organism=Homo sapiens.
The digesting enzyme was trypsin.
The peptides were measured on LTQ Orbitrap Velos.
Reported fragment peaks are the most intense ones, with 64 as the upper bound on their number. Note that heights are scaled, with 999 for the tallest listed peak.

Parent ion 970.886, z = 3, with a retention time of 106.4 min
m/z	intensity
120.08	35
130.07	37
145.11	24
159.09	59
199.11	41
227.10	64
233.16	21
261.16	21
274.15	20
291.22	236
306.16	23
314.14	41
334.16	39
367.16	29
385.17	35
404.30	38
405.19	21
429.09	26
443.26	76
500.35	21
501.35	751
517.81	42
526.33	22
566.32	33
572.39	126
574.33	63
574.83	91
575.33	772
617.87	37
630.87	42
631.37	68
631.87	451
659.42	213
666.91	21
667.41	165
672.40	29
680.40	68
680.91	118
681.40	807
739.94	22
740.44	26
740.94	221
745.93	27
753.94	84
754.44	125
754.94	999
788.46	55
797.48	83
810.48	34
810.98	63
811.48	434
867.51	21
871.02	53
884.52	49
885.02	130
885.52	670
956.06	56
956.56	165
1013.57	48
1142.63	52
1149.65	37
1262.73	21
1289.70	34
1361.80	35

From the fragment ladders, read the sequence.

The precursor is at m/z 970.886, its charge is 3+, and its neutral mass is 2909.636 Da.

The y ladder begins at 19.018 (water plus a proton) and is read from the C-terminus:
y1 291.22: +272.20 = K(+144.10)
y2 404.30: +113.08 = L/I
y3 501.35: +97.05 = P
y4 572.39: +71.04 = A
y5 659.42: +87.03 = S
y6 788.46: +129.04 = E
y7 885.52: +97.06 = P
y8 956.56: +71.04 = A
y9 1142.63: +186.07 = W
y10 1289.70: +147.07 = F
From: last y ion; to: whole peptide (MH+); difference: 1620.94 = an unresolved gap

The b ladder begins at 1.007 (a proton) and is read from the N-terminus:
b1 274.15: +273.14 = E with the terminal +144.10
b? 1149.65: +875.50 = an unresolved gap
b? 1262.73: +113.08 = L/I
b? 1361.80: +99.07 = V

b 1361.80 plus y 1289.70 differs from the neutral mass plus two protons by 260.15 = a gap that could be F + L/I

Result: (itraq4)-E[875.50]LV[260.15]FWAPESAPLK(itraq4), incomplete where a mass is shown. L is written for L/I.

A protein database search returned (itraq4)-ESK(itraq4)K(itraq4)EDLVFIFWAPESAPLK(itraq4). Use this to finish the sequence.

875.50 = SK(itraq4)K(itraq4)ED (calculated 875.496)
260.15 = FI (calculated 260.152)
Peptide mass: 2909.639 Da (calculated).

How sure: 99%
Fragment annotation:
* 291.22 = y1
* 404.30 = y2
* 501.35 = y3
* 572.39 = y4
* 659.42 = y5
* 788.46 = y6
* 885.52 = y7
* 443.26 = y7++
* 956.56 = y8
* 1142.63 = y9
* 1289.70 = y10
* 274.15 = b1
* 517.81 = b5++
* 1149.65 = b6
* 575.33 = b6++
* 1262.73 = b7
* 631.87 = b7++
* 1361.80 = b8
* 681.40 = b8++
* 754.94 = b9++
* 811.48 = b10++
* 885.02 = b11++
* 1013.57 = b13++
* 867.51 = y7-H2O
* 566.32 = b6-H2O++
* 672.40 = b8-H2O++
* 745.93 = b9-H2O++
* 199.11 = int PE-CO
* 227.10 = int PE
* 233.16 = int FI-CO
* 261.16 = int FI
* 306.16 = int FW-CO
* 314.14 = int PES
* 334.16 = int FW
* 385.17 = int APES
* 405.19 = int FWA
* 120.08 = imm. F
* 159.09 = imm. W
* 145.11 = whole tag